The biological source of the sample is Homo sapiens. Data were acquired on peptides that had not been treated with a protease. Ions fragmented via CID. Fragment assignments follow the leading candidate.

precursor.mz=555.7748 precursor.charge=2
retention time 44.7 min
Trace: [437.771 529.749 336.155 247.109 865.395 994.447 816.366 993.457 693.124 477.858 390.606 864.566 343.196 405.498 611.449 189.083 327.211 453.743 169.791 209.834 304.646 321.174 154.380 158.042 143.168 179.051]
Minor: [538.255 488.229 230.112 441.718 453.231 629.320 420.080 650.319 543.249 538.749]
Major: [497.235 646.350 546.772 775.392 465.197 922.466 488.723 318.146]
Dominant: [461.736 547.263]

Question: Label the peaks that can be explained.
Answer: y6 = 646.350, y7 = 775.392, y8 = 922.466, y8++ = 461.736, b3 = 336.155, b4 = 465.197, b6 = 650.319, b8 = 865.395, b9 = 993.457, b9++ = 497.235, y6-NH3 = 629.320, b3-H2O = 318.146, b9-H2O++ = 488.229, b9-NH3++ = 488.723, parent-H2O++ = 546.772, parent-NH3++ = 547.263

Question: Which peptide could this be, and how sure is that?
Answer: TSFEGKTNQV
How sure: confident, 99%